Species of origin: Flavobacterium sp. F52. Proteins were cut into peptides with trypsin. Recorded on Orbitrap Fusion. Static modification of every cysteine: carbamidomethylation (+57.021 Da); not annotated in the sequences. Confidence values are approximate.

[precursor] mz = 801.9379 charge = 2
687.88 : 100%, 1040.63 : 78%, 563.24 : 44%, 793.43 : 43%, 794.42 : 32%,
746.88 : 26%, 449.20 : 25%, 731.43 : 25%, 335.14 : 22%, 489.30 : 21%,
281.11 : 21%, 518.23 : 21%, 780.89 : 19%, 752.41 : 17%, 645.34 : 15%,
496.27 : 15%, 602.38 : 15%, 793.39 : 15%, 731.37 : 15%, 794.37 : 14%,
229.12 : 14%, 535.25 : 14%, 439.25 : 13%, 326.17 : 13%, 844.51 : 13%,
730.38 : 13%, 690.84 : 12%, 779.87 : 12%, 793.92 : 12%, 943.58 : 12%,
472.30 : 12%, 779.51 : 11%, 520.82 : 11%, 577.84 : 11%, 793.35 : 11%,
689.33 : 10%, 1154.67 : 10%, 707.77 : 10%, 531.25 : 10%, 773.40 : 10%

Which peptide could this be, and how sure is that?
VEYGNPIIEVKVDK
Confidence: confident

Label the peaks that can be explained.
m/z 229.12: b2
m/z 335.14: int. YGN
m/z 449.20: b4
m/z 472.30: y8^2
m/z 489.30: y4
m/z 520.82: y9^2
m/z 535.25: a5
m/z 563.24: b5
m/z 577.84: y10^2
m/z 687.88: y12^2
m/z 752.41: y13^2
m/z 773.40: b7
m/z 793.43: prec-NH3^2
m/z 943.58: y8
m/z 1040.63: y9
m/z 1154.67: y10

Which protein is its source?
Chaperone protein HtpG (BWK62_06195, A0A246GBF6, Flavobacterium columnare), residues 54 to 67 (not unique: other genes encoding it, 2).